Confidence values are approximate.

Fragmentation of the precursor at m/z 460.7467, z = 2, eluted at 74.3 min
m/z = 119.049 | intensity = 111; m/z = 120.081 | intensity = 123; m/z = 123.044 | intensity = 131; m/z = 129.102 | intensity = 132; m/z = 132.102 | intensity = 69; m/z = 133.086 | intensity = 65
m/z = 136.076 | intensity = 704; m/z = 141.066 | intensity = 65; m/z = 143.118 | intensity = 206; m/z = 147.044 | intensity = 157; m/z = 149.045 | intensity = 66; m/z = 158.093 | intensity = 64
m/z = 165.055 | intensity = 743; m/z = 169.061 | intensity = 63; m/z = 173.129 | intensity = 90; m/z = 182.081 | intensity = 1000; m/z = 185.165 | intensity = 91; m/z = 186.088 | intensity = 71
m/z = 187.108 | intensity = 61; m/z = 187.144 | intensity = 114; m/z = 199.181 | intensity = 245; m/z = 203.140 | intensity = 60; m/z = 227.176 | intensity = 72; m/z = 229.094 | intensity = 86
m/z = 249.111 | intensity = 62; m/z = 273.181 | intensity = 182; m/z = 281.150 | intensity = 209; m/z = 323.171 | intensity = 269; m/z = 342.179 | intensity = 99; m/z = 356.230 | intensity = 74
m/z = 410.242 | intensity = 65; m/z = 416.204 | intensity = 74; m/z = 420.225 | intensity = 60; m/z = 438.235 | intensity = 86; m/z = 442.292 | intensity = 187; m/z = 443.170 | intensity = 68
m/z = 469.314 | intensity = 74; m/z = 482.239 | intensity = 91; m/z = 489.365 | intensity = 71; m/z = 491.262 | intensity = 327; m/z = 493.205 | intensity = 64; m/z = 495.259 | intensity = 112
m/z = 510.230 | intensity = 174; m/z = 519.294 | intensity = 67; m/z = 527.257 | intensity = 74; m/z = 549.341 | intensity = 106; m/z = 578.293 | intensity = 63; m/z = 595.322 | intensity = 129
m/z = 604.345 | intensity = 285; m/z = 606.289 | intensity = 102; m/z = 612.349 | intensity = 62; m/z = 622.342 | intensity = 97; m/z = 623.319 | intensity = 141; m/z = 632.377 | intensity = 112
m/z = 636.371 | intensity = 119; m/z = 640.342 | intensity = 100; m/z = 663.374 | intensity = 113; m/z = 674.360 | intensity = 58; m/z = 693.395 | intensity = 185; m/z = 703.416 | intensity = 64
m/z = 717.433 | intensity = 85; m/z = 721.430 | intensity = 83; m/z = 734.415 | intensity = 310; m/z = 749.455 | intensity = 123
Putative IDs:
#1 GQNGGILVY - 0.75
#2 NNQVAIVY - 0.20
Annotation under the best match:
m/z = 119.049 | intensity = 111 | label = none; m/z = 120.081 | intensity = 123 | label = none; m/z = 123.044 | intensity = 131 | label = none; m/z = 129.102 | intensity = 132 | label = none; m/z = 132.102 | intensity = 69 | label = none; m/z = 133.086 | intensity = 65 | label = none
m/z = 136.076 | intensity = 704 | label = immonium Y; m/z = 141.066 | intensity = 65 | label = none; m/z = 143.118 | intensity = 206 | label = none; m/z = 147.044 | intensity = 157 | label = none; m/z = 149.045 | intensity = 66 | label = none; m/z = 158.093 | intensity = 64 | label = a2
m/z = 165.055 | intensity = 743 | label = none; m/z = 169.061 | intensity = 63 | label = b2-17; m/z = 173.129 | intensity = 90 | label = none; m/z = 182.081 | intensity = 1000 | label = y1; m/z = 185.165 | intensity = 91 | label = none; m/z = 186.088 | intensity = 71 | label = b2
m/z = 187.108 | intensity = 61 | label = none; m/z = 187.144 | intensity = 114 | label = none; m/z = 199.181 | intensity = 245 | label = none; m/z = 203.140 | intensity = 60 | label = none; m/z = 227.176 | intensity = 72 | label = none; m/z = 229.094 | intensity = 86 | label = internal NGG
m/z = 249.111 | intensity = 62 | label = none; m/z = 273.181 | intensity = 182 | label = none; m/z = 281.150 | intensity = 209 | label = y2; m/z = 323.171 | intensity = 269 | label = none; m/z = 342.179 | intensity = 99 | label = internal NGGI; m/z = 356.230 | intensity = 74 | label = none
m/z = 410.242 | intensity = 65 | label = none; m/z = 416.204 | intensity = 74 | label = none; m/z = 420.225 | intensity = 60 | label = none; m/z = 438.235 | intensity = 86 | label = none; m/z = 442.292 | intensity = 187 | label = none; m/z = 443.170 | intensity = 68 | label = none
m/z = 469.314 | intensity = 74 | label = none; m/z = 482.239 | intensity = 91 | label = none; m/z = 489.365 | intensity = 71 | label = none; m/z = 491.262 | intensity = 327 | label = none; m/z = 493.205 | intensity = 64 | label = none; m/z = 495.259 | intensity = 112 | label = none
m/z = 510.230 | intensity = 174 | label = b6-17; m/z = 519.294 | intensity = 67 | label = none; m/z = 527.257 | intensity = 74 | label = b6; m/z = 549.341 | intensity = 106 | label = none; m/z = 578.293 | intensity = 63 | label = none; m/z = 595.322 | intensity = 129 | label = none
m/z = 604.345 | intensity = 285 | label = none; m/z = 606.289 | intensity = 102 | label = none; m/z = 612.349 | intensity = 62 | label = a7; m/z = 622.342 | intensity = 97 | label = none; m/z = 623.319 | intensity = 141 | label = b7-17; m/z = 632.377 | intensity = 112 | label = none
m/z = 636.371 | intensity = 119 | label = none; m/z = 640.342 | intensity = 100 | label = b7; m/z = 663.374 | intensity = 113 | label = none; m/z = 674.360 | intensity = 58 | label = none; m/z = 693.395 | intensity = 185 | label = none; m/z = 703.416 | intensity = 64 | label = none
m/z = 717.433 | intensity = 85 | label = none; m/z = 721.430 | intensity = 83 | label = none; m/z = 734.415 | intensity = 310 | label = none; m/z = 749.455 | intensity = 123 | label = none

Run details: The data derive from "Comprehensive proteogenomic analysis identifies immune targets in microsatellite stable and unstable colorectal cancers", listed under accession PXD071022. This sample is of Homo sapiens origin. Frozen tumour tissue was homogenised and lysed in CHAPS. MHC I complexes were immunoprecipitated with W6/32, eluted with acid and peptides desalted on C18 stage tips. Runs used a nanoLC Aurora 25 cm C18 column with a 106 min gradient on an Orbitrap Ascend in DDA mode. No protease was added before measurement. The peptides were measured on Orbitrap Ascend.